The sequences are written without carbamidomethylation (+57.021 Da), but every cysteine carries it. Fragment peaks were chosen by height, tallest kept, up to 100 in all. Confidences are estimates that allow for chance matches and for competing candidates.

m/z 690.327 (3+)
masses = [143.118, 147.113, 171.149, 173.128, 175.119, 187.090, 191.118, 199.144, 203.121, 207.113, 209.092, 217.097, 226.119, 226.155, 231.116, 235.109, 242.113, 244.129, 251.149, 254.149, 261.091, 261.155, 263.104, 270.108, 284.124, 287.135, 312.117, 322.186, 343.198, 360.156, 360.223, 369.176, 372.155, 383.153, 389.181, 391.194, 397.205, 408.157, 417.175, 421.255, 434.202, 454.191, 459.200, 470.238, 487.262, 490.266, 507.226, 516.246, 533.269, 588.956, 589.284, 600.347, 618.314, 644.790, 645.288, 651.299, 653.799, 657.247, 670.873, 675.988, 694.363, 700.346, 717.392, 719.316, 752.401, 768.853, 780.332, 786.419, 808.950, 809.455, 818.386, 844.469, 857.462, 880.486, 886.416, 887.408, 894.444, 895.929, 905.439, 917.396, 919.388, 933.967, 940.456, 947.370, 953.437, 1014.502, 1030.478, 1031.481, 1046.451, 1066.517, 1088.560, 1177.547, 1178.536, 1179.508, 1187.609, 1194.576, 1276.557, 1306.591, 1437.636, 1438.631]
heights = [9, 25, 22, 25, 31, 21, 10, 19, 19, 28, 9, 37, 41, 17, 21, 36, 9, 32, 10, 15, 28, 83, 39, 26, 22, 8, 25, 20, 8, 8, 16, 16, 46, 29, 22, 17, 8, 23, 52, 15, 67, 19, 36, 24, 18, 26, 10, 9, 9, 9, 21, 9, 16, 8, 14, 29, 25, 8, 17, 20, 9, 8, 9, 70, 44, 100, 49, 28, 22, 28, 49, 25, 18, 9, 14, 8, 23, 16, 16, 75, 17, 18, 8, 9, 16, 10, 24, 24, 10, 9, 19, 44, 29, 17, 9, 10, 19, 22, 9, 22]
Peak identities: 147.11 (y1), 261.16 (y2), 360.22 (y3), 651.30 (y5), 780.33 (y6), 917.40 (y7), 459.20 (y7++), 1030.48 (y8), 1177.55 (y9), 589.28 (y9++), 1306.59 (y10), 653.80 (y10++), 1437.64 (y11), 719.32 (y11++), 768.85 (y12++), 818.39 (y13++), 434.20 (b3), 533.27 (b4), 244.13 (y2-NH3), 343.20 (y3-NH3), 507.23 (y8-NH3++), 644.79 (y10-H2O++), 645.29 (y10-NH3++), 417.18 (b3-NH3), 209.09 (b3-NH3++), 516.25 (b4-NH3), 360.16 (int. VME), 408.16 (int. MEF), 1031.48 (y8 isotope)
Rank 1: (+43.01)-FDKVVMEFLHECMVNK
Probability correct: 0.95
Alternative assignments: FDK(+43.01)VVMEFLHECMVNK - 0.05
Localization is not certain.
Calculated monoisotopic mass: 2067.9580 Da
Share of listed intensity explained: 41%
Protein match: DBIRD complex subunit ZNF326 (ZNF326, Q5BKZ1)
Protein positions: 349-364
Species: Homo sapiens
Neutral mass: 2067.959 Da
Order taken from the database: F1-K3, C12-M13

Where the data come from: Sample origin: Homo sapiens. Conditions of this sample: strain: LoVo. Digestion of the proteins employed trypsin. Fragmentation technique: HCD.